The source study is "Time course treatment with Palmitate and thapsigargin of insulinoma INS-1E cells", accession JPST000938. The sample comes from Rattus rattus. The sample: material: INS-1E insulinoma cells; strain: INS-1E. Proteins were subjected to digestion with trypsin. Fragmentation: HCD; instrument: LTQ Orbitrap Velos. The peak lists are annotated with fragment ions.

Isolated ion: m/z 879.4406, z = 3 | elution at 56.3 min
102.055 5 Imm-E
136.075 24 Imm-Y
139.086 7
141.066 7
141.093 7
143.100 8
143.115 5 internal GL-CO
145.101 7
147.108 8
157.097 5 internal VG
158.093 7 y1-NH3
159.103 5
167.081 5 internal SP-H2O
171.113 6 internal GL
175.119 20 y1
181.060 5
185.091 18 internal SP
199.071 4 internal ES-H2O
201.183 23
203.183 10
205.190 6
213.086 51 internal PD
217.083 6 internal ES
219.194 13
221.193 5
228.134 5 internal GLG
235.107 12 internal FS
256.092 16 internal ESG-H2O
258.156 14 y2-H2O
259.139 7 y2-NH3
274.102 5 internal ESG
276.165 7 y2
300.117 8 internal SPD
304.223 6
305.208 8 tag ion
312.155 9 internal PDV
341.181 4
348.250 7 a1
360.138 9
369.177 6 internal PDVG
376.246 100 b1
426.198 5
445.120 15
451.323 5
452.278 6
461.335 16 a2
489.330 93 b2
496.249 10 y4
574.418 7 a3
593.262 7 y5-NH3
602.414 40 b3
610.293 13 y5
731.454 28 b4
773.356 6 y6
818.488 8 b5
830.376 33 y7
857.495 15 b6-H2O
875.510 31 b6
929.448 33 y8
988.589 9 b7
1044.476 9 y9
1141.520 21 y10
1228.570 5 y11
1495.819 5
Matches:
* (itraq8)-ALIESGLGTDFSPDVGYNGYTR (secure)
Calculated mass: 2635.3073 Da
Mass error: -2.8 ppm
Intensity explained: 82%
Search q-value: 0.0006
Source protein: Presequence protease, mitochondrial (Pitrm1, A0A0G2K6D5)
Residues: 363-384
Measured neutral mass: 2635.300 Da
Stretches of unproven order: G8-F11, G19-Y20